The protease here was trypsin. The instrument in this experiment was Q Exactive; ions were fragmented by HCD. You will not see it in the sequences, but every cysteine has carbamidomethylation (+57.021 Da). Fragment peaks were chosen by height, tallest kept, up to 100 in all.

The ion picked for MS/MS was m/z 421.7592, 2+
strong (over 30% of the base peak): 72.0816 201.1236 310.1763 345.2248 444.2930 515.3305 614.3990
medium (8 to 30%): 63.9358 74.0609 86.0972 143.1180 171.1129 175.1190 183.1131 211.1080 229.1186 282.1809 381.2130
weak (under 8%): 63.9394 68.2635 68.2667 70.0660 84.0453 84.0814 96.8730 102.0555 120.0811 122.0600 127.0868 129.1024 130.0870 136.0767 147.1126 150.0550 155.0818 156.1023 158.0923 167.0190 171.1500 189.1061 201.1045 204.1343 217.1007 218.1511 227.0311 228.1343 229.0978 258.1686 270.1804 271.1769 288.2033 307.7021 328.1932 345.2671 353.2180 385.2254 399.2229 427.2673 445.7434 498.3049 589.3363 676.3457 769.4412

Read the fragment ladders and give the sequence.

A precursor at m/z 421.7592 with charge 2+ means a neutral mass of 841.504 Da.

With water plus a proton (19.018) as the starting point, the y ladder from the C-terminus reads:
y1 175.1190: +156.1012 = R
y2 288.2033: +113.0843 = L/I
y3 345.2248: +57.0215 = G
y4 444.2930: +99.0682 = V
y5 515.3305: +71.0375 = A
y6 614.3990: +99.0685 = V
Going from the last y ion to the whole peptide (MH+): 228.11 = a gap, perhaps D + L/I, or E + V, or M + P

b ladder from the N-terminus, baseline proton = 1.007:
b2 229.1186: +228.1113 = a gap, perhaps D + L/I, or E + V, or M + P
b4 399.2229: +170.1043 = a gap, perhaps A + V, or G + L/I

Together the steps give (228.1113 Da)VAVGLR, with each open stretch written as its mass. L is written for L/I.

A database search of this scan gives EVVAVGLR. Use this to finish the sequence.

- EV: calculated 228.111, observed 228.1113
Total: 841.502 Da calculated, 841.504 Da from the precursor.

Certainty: almost certain
Peak annotations: imm(V) at 72.0816, imm(E-18) at 84.0453, imm(L/I) at 86.0972, a1 at 102.0555, VA-28 internal at 143.1180, y1-17 at 158.0923, VA internal at 171.1129, y1 at 175.1190, a2 at 201.1236, b2-18 at 211.1080, AVG internal at 228.1343, b2 at 229.1186, y5(2+) at 258.1686, VVA internal at 270.1804, y2-17 at 271.1769, y2 at 288.2033, y6(2+) at 307.7021, b3-18 at 310.1763, y3 at 345.2248, b4-18 at 381.2130, b4 at 399.2229, y4-17 at 427.2673, y4 at 444.2930, y5-17 at 498.3049, y5 at 515.3305, y6 at 614.3990